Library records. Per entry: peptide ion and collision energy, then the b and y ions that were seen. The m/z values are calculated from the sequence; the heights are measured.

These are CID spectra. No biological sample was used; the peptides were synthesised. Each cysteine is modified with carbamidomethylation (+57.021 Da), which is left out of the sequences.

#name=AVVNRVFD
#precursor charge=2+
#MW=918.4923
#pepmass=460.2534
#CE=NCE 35
#mass;I(rel);annotation
134.045;30;y1
171.113;270;b2
270.181;90;b3
281.113;580;y2
320.200;30;b6++
375.201;460;y6++
380.182;510;y3
384.224;20;b4
393.735;640;b7++
424.735;40;y7++
536.283;60;y4
540.325;120;b5
639.394;740;b6
650.326;340;y5
749.394;1000;y6
786.462;220;b7

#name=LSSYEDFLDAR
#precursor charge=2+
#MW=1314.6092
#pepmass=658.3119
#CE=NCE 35
#mass;I(rel);annotation
201.123;92;b2
246.156;508;y2
288.155;31;b3
311.171;31;y5++
361.183;446;y3
433.206;123;y7++
451.219;62;b4
474.267;446;y4
514.738;92;y8++
558.254;385;y9++
580.261;169;b5
601.770;154;y10++
621.336;584;y5
695.288;123;b6
736.362;1000;y6
842.357;154;b7
865.405;984;y7
955.441;185;b8
1028.468;369;y8
1070.468;292;b9
1115.500;815;y9
1141.505;77;b10
1202.532;169;y10

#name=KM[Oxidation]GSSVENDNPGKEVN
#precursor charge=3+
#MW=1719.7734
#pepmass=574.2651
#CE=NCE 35
#mass;I(rel);annotation
322.174;156;y6++
379.196;44;y7++
482.706;67;b9++
493.731;22;y9++
539.727;355;b10++
546.288;44;y5
606.292;44;b6
643.341;267;y6
680.812;89;b13++
735.334;44;b7
745.333;422;b14++
757.384;44;y7
794.867;1000;b15++
964.404;22;b9
1078.447;44;b10

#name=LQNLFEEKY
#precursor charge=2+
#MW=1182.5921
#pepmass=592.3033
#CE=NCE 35
#mass;I(rel);annotation
182.081;40;y1
242.150;280;b2
310.176;130;y2
356.193;130;b3
439.219;150;y3
469.277;200;b4
501.766;60;b8++
535.761;90;y8++
568.261;180;y4
616.345;150;b5
715.330;400;y5
745.388;120;b6
828.414;170;y6
874.430;190;b7
942.457;1000;y7
1002.525;190;b8
1070.515;30;y8

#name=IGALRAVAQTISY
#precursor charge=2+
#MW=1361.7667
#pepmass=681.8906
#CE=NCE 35
#mass;I(rel);annotation
269.113;413;y2
382.197;63;y3
440.772;79;b9++
491.296;667;b10++
511.335;127;b5
547.838;714;b11++
582.372;873;b6
591.354;1000;b12++
611.304;143;y5
752.478;317;b8
852.446;32;y8
880.536;603;b9
981.584;397;b10
1008.547;16;y9
1094.668;873;b11
1181.700;16;b12

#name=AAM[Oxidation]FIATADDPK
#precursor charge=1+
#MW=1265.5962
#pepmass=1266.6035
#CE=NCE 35
#mass;I(rel);annotation
437.185;120;b4
474.219;43;y4
545.257;54;y5
550.269;413;b5
621.307;522;b6
646.304;109;y6
717.341;87;y7
722.354;370;b7
793.391;424;b8
830.425;43;y8
908.418;185;b9
977.494;43;y9
1023.445;1000;b10
1124.529;33;y10

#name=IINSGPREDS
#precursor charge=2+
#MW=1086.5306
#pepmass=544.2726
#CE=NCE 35
#mass;I(rel);annotation
227.175;190;b2
330.651;10;y6++
341.218;90;b3
369.716;20;b7++
374.167;30;y7++
428.250;100;b4
431.188;130;y8++
434.238;30;b8++
485.272;80;b5
487.731;100;y9++
491.751;330;b9++
506.221;50;y4
603.273;180;y5
660.295;240;y6
738.426;30;b7
747.327;240;y7
861.370;1000;y8
867.468;30;b8
974.454;30;y9
982.495;10;b9

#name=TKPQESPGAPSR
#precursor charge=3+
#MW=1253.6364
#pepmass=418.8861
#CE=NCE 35
#mass;I(rel);annotation
175.119;10;y1
180.106;60;y3++
230.150;150;b2
262.151;20;y2
292.661;1000;y6++
327.203;210;b3
336.172;450;b6++
359.204;290;y3
384.698;40;b7++
400.698;60;y8++
413.209;270;b8++
430.241;40;y4
448.727;190;b9++
455.261;20;b4
487.262;160;y5
513.254;390;y10++
584.315;430;y6
671.347;290;y7
768.389;20;b7
896.447;10;b9

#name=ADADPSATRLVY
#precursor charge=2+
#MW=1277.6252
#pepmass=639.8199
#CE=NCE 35
#mass;I(rel);annotation
258.108;10;b3
281.150;20;y2
373.135;60;b4
453.756;90;y8++
470.188;10;b5
499.749;150;b10++
511.269;20;y9++
546.788;40;y10++
549.283;1000;b11++
557.220;200;b6
604.301;20;y11++
628.257;30;b7
651.382;20;y5
722.420;20;y6
729.305;20;b8
885.406;40;b9
906.504;240;y8
998.490;90;b10
1021.531;20;y9
1097.559;90;b11